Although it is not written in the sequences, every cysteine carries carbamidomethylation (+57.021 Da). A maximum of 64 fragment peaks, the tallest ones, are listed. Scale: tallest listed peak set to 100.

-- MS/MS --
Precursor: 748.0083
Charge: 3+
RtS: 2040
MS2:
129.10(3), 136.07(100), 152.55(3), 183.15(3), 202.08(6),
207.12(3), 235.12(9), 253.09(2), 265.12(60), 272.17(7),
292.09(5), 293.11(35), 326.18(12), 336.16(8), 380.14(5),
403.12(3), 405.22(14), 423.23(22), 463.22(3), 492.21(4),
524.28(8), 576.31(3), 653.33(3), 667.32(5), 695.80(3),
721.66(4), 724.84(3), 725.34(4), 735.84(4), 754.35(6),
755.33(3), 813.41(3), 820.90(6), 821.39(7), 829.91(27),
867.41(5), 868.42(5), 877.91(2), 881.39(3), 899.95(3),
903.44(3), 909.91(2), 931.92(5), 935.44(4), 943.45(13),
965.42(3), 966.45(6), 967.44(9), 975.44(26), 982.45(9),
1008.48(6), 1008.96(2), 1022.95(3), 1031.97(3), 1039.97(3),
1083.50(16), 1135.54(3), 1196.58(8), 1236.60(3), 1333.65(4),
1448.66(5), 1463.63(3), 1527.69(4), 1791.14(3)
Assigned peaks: y3 at 326.18, y4 at 423.23, y5 at 524.28, y6 at 653.33, y8 at 868.42, y9 at 982.45, y10 at 1083.50, y11 at 1196.58, y12 at 1333.65, y12^2+ at 667.32, y13 at 1448.66, y13^2+ at 724.84, y15^2+ at 829.91, y16^2+ at 903.44, y17^2+ at 931.92, y18^2+ at 975.44, y19^2+ at 1039.97, b2 at 293.11, b3 at 380.14, y4-H2O at 405.22, y9-NH3 at 965.42, y15-H2O^2+ at 820.90, y15-NH3^2+ at 821.39, y18-CH4SO^2+ at 943.45, y18-H2O^2+ at 966.45, a2 at 265.12, internal PH-CO at 207.12, internal PH at 235.12, internal DH at 253.09, internal SGM[Oxidation] at 292.09, internal TPH at 336.16, internal PIDH at 463.22, internal PIDHI at 576.31, Imm-Y at 136.07, y13^2+ isotope at 725.34
Rank 1: YESGM[Oxidation]PIDHITNNTETPHGL [99%]
Error: +1.0 ppm
Matched intensity: 81%
Backbone bonds with an ion: 15 of 19
Protein match: UDP-N-acetylglucosamine--peptide N-acetylglucosaminyltransferase (ogt-1, O18158)
Species: Caenorhabditis elegans
Neutral mass: 2241.003 Da

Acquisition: Sample origin: Caenorhabditis elegans. The sample: material: embryos; treatment: heat stress (26 °C); extract: GFP-Trap immunoprecipitation. The enzyme used for digestion was trypsin. The fragmentation method was HCD, and the measurements were made on Orbitrap Exploris 480.